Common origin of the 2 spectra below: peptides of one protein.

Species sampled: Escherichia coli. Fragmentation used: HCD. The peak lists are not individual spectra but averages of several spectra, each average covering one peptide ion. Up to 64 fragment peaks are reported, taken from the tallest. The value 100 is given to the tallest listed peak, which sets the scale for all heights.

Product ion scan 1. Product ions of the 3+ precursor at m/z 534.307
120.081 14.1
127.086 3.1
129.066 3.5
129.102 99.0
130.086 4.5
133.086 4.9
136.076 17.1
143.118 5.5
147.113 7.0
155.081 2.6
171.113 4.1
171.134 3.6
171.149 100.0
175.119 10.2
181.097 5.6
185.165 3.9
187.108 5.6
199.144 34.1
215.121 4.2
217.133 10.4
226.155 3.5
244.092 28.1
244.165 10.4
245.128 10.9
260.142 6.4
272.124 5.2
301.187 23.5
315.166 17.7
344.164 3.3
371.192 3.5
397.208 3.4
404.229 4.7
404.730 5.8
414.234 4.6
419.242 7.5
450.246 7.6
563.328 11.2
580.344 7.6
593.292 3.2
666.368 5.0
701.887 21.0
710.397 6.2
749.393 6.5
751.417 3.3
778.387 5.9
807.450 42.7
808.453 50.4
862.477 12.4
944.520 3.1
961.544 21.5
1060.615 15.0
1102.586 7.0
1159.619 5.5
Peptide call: VVAGDVVVIRYEGPK 99%
Peak assignments: 171.149: a2, 129.102: y1-H2O, 199.144: b2, 244.092: int(AGD), 301.187: y3, 961.544: y8, 701.887: y13++, 136.076: immonium Y, 1060.615: y9, 862.477: y7, 244.165: y2, 580.344: y10++, 147.113: y1, 749.393: y6, 143.118: int(VA-CO), 272.124: int(GDV), 666.368: y12++, 130.086: y1-NH3, 171.113: int(VA), 129.066: int(AG), 226.155: y2-H2O, 371.192: int(GDVV), 751.417: y14++, 593.292: y5, 127.086: int(GP-CO), 944.520: y8-NH3, 155.081: int(GP)

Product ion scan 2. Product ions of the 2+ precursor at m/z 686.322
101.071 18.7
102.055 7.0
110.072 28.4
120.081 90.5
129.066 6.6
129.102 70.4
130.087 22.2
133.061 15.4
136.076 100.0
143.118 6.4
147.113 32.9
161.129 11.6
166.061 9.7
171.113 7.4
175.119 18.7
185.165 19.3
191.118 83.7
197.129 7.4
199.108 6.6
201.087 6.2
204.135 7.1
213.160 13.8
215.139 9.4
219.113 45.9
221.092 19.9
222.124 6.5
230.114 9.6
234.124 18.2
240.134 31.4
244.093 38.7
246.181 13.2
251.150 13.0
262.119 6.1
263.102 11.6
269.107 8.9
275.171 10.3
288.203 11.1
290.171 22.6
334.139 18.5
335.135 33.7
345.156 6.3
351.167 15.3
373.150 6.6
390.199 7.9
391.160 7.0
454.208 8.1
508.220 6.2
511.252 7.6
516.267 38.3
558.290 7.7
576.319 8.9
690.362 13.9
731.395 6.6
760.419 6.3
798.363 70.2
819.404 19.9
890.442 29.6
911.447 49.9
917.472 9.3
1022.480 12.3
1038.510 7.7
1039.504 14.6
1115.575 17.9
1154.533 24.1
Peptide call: YGNFAENGC[Carbamidomethyl]IVK 99%
Peak assignments: 136.076: immonium Y, 120.081: immonium F, 129.102: y1-H2O, 335.135: b3, 147.113: y1, 890.442: y8, 130.087: y1-NH3, 819.404: y7, 221.092: b2, 690.362: y6, 246.181: y2, 576.319: y5, 102.055: immonium E

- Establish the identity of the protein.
  Dihydroxy-acid dehydratase (ilvD, P05791).

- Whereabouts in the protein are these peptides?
  YGNFAENGCIVK (426-437), VVAGDVVVIRYEGPK (470-484).

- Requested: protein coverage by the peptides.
  4% of the protein: 27 of 616 residues.